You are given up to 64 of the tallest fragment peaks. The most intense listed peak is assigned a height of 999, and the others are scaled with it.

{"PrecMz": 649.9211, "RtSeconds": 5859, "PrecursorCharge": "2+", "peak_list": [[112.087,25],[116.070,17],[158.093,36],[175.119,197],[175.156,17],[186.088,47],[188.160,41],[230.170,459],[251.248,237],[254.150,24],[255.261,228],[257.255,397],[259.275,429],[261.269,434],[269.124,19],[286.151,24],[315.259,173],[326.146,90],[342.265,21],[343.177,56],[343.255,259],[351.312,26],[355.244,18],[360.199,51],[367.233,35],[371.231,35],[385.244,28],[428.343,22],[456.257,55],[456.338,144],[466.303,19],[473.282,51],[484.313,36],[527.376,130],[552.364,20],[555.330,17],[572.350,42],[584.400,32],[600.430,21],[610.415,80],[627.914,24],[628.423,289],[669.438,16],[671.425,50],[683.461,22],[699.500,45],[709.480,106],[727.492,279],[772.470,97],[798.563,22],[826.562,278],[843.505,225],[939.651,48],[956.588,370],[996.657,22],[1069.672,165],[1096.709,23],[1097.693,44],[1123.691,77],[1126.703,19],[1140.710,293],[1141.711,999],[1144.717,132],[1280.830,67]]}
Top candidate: [+229.1629]-LLATVVIGQR (99%)
Monoisotopic mass: 1297.8285 Da | Matched intensity: 47% | Bonds covered: 9 of 9 | Neutral mass: 1297.828 Da | Order not shown by the fragments: none
Assigned peaks:
ion	m/z
imm R-NH3	112.087
y1-NH3	158.093
y1	175.119
intact tag	230.170
y2-NH3	286.151
a1	315.259
b1	343.255
y3	360.199
ATVV internal	371.231
LATV internal	385.244
a2	428.343
y4-NH3	456.257
b2	456.338
y4	473.282
b3	527.376
y5-NH3	555.330
y5	572.350
a4	600.430
b4-H2O	610.415
b4	628.423
y6	671.425
a5	699.500
b5-H2O	709.480
b5	727.492
y7	772.470
a6	798.563
b6	826.562
y8	843.505
b7	939.651
y9	956.588
b8	996.657

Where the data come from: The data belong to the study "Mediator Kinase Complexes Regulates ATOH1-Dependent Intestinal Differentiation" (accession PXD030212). The sample originates from Mus musculus. The sample: material: small intestinal organoids. Proteins were digested with trypsin. Note that the instrument was Orbitrap Exploris 480.